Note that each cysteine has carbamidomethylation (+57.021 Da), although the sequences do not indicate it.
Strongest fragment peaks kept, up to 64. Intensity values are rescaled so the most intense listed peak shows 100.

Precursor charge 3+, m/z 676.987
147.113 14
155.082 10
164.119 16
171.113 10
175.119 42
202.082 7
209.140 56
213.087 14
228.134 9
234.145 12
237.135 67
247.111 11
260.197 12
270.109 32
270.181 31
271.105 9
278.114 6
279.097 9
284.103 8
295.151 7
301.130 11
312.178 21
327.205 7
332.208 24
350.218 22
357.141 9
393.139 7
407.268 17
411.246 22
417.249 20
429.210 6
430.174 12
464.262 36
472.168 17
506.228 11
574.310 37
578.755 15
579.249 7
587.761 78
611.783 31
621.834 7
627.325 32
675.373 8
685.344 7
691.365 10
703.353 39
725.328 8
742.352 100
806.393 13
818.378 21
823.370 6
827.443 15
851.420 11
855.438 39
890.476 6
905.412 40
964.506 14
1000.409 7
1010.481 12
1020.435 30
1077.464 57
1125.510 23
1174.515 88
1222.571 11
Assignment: HVINYDLPGDSDEYVHR (0.99)
Intensity explained: 73%; Cleavages seen: 15 of 16
Peak labels: 155.082 internal-PG, 175.119 y1+, 209.140 a2+, 228.134 internal-IN, 237.135 b2+, 270.109 internal-PGD, 278.114 internal-NY, 279.097 internal-YD, 295.151 y2-NH3+, 312.178 y2+, 327.205 internal-VIN, 332.208 b3-H2O+, 350.218 b3+, 357.141 internal-PGDS, 393.139 internal-NYD, 411.246 y3+, 464.262 b4+, 472.168 internal-PGDSD, 506.228 internal-INYD, 574.310 y4+, 578.755 y10-H2O++, 579.249 y10-NH3++, 587.761 y10++, 627.325 b5+, 685.344 y5-H2O+, 703.353 y5+, 725.328 b6-NH3+, 742.352 b6+, 818.378 y6+, 827.443 a7+, 855.438 b7+, 905.412 y7+, 1020.435 y8+, 1077.464 y9+, 1174.515 y10+

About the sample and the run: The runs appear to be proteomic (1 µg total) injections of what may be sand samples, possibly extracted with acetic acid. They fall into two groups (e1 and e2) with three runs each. The proteins underwent trypsin digestion. Frag. method: HCD.